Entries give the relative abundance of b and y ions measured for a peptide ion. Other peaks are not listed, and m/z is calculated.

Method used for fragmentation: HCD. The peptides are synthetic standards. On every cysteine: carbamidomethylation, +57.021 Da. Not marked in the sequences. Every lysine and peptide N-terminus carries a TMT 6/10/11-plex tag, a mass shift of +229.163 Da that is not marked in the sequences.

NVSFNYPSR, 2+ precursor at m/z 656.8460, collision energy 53
175.1190	57 <y1>
262.1510	6 <y2>
344.2131	100 <b1>
359.2037	15 <y3>
443.2816	44 <b2>
522.2671	4 <y4>
530.3136	52 <b3>
636.3100	2 <y5>
677.3820	8 <b4>
791.4249	8 <b5>

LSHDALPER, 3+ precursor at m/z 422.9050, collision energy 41
175.1190	66 <y1>
201.1108	2 <y3^2>
284.1762	39 <b3^2>
304.1616	9 <y2>
341.6897	93 <b4^2>
343.2543	51 <b1>
377.2083	9 <b5^2>
401.2143	50 <y3>
430.2863	100 <b2>
514.2984	13 <y4>
567.3452	9 <b3>
585.3355	31 <y5>
682.3721	13 <b4>
700.3624	13 <y6>
753.4092	2 <b5>

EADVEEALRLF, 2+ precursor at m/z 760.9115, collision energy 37
166.0863	7 <y1>
279.1703	7 <y2>
359.2128	43 <b1>
430.2499	15 <b2>
435.2714	8 <y3>
545.2769	100 <b3>
546.2902	55 <y9^2>
548.3555	5 <y4>
619.3926	29 <y5>
621.8300	19 <b9^2>
644.3453	35 <b4>
748.4352	21 <y6>
773.3879	56 <b5>
877.4778	8 <y7>
902.4305	48 <b6>
973.4676	45 <b7>
976.5462	40 <y8>
1086.5516	17 <b8>
1091.5731	5 <y9>
1162.6102	10 <y10>

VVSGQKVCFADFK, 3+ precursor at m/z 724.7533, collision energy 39
329.2386	79 <b1>
376.2757	54 <y1>
428.3070	36 <b2>
515.3391	28 <b3>
523.3442	100 <y2>
529.3422	40 <b6^2>
572.3605	8 <b4>
578.8763	13 <b7^2>
638.3711	22 <y3>
658.8917	12 <b8^2>
700.4191	12 <b5>
709.4082	17 <y4>
732.4259	5 <b9^2>
767.9445	4 <b10^2>
825.4579	30 <b11^2>
856.4766	12 <y5>
872.9764	7 <y11^2>
922.5107	9 <y12^2>
1016.5073	13 <y6>
1115.5757	5 <y7>

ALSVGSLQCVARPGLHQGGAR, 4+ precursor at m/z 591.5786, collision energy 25
360.1990	8 <y4>
460.2422	8 <y13^3>
488.2576	15 <y5>
501.3234	15 <b3>
502.9284	15 <y14^3>
540.6231	15 <y15^3>
560.3101	31 <y11^2>
569.6338	8 <y16^3>
588.6409	8 <y17^3>
600.3918	8 <b4>
609.8444	31 <y12^2>
626.0190	8 <b16^3>
657.4133	15 <b5>
668.7052	8 <b17^3>
689.8597	100 <y13^2>
736.4163	8 <b12^2>
744.4453	46 <b6>
753.8890	85 <y14^2>
810.4310	15 <y15^2>
857.5294	15 <b7>
869.9954	15 <b15^2>
882.4578	8 <y17^2>
985.5880	8 <b8>

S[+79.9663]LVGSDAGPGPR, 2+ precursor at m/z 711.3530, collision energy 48
175.1190	32 <y1>
272.1717	16 <y2>
329.1932	5 <y3>
397.1686	14 <b1>
426.2459	21 <y4>
483.2674	16 <y5>
554.3045	100 <y6>
609.3210	2 <b3>
669.3315	5 <y7>
756.3635	3 <y8>
813.3849	8 <y9>
868.4015	2 <b6>
912.4534	7 <y10>

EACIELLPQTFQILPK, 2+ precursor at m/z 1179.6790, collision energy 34
359.2128	7 <b1>
376.2757	7 <y1>
430.2499	5 <b2>
473.3285	100 <y2>
586.4125	23 <y3>
590.2806	11 <b3>
650.8950	1 <y9^2>
699.4966	5 <y4>
703.3646	9 <b4>
827.5552	4 <y5>
832.4072	22 <b5>
945.4913	38 <b6>
974.6236	3 <y6>
1058.5753	65 <b7>
1075.6713	2 <y7>
1283.6866	2 <b9>
1300.7826	24 <y9>
1413.8667	3 <y10>
1526.9508	1 <y11>
1659.8613	1 <b12>
1772.9454	1 <b13>
1886.0295	1 <b14>

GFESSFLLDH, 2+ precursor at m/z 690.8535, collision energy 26
156.0768	100 <y1>
271.1037	70 <y2>
287.1917	1 <b1>
384.1878	23 <y3>
497.2718	6 <y4>
563.3027	4 <b3>
644.3402	1 <y5>
650.3347	2 <b4>
737.3668	6 <b5>
818.4043	1 <y7>
884.4351	13 <b6>
997.5192	17 <b7>
1110.6033	17 <b8>
1225.6302	29 <b9>

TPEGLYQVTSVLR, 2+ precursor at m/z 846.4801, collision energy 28
175.1190	14 <y1>
331.2179	100 <b1>
474.3035	3 <y4>
557.3132	13 <b3>
575.3511	5 <y5>
674.4196	3 <y6>
681.3748	16 <y12^2>
727.4188	8 <b5>
802.4781	4 <y7>
890.4821	5 <b6>
965.5414	7 <y8>
1018.5406	7 <b7>
1117.6091	4 <b8>
1135.6470	13 <y10>
1218.6567	2 <b9>
1264.6896	2 <y11>
1361.7423	70 <y12>
1404.7572	2 <b11>
1517.8413	3 <b12>

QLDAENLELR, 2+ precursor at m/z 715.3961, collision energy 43
175.1190	99 <y1>
288.2030	100 <y2>
358.2288	68 <b1>
417.2456	6 <y3>
471.3128	18 <b2>
530.3297	7 <y4>
586.3398	67 <b3>
644.3726	19 <y5>
657.3769	27 <b4>
773.4152	2 <y6>
786.4195	35 <b5>
844.4523	42 <y7>
900.4624	34 <b6>
959.4792	8 <y8>
1013.5465	5 <b7>
1072.5634	7 <y9>
1142.5891	4 <b8>

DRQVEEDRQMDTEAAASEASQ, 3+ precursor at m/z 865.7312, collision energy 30
147.0764	77 <y1>
234.1084	100 <y2>
305.1456	16 <y3>
345.1971	6 <b1>
429.2375	3 <b5^2>
434.1881	6 <y4>
493.7589	10 <b6^2>
521.2202	6 <y5>
551.2723	19 <b7^2>
629.3229	3 <b8^2>
816.3859	55 <b11^2>
866.9097	61 <b12^2>
931.4310	19 <b13^2>
966.9496	16 <b14^2>
986.5104	6 <b6>
1002.4681	26 <b15^2>
1037.9867	32 <b16^2>
1081.5027	13 <b17^2>
1101.5374	13 <b7>
1146.0240	39 <b18^2>
1181.5426	23 <b19^2>
1225.0586	6 <b20^2>